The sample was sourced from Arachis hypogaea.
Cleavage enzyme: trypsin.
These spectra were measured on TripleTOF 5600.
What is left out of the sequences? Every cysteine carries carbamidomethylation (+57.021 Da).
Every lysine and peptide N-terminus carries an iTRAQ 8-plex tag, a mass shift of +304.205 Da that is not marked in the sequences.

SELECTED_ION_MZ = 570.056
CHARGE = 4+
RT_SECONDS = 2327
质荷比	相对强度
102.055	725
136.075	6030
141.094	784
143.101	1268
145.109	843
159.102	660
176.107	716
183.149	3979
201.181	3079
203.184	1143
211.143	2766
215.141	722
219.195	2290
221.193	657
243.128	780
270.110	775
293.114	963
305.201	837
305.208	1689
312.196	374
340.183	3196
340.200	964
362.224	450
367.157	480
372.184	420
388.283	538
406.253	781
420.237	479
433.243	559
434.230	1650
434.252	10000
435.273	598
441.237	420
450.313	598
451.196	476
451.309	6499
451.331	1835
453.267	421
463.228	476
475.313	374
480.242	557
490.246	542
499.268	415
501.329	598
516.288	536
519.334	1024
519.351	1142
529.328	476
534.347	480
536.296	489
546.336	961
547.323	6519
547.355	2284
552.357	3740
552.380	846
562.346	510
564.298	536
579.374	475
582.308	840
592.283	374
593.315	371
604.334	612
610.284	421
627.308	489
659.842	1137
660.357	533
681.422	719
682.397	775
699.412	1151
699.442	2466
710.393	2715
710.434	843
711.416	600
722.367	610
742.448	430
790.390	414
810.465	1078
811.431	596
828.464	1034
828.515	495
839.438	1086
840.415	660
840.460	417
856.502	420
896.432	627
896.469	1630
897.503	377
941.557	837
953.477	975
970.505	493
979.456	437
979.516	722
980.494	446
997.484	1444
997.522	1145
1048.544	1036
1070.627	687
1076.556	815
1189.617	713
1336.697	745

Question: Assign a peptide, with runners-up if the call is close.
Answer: EIYEGTPLEIEFTK
Probability correct: 99%
Lower-ranked matches: n/a

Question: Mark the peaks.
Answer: immonium E 102.055, immonium Y 136.075, internal PL-CO 183.149, internal PL 211.143, internal LE-CO 215.141, internal LE 243.128, internal YE 293.114, cleaved tag 305.208, internal PLE 340.183, a1 406.253, b1 434.252, internal TPLE 441.237, y1 451.309, internal PLEI 453.267, a2 519.351, b2-H2O 529.328, y2-H2O 534.347, b2 547.355, y2 552.357, internal PLEIE 582.308, y3-H2O 681.422, a3 682.397, y3 699.442, b3 710.393, y10-NH3++ 711.416, y4-H2O 810.465, y4-NH3 811.431, y4 828.464, b4 839.438, b5 896.469, y5 941.557, b6-H2O 979.516, b6 997.522, y6 1070.627, b7-H2O 1076.556, b8-H2O 1189.617, b9 1336.697

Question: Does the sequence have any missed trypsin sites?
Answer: Zero.

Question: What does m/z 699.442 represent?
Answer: At m/z 699.442 the ion is y3, which denotes the last 3 residues (FTK), charge 1+.

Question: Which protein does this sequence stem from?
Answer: Uncharacterized protein (Ahy_B05g074262, A0A444YYD4), residues 88 to 101.

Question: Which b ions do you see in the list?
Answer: b1, b2, b3, b4, b5, b6 and b9.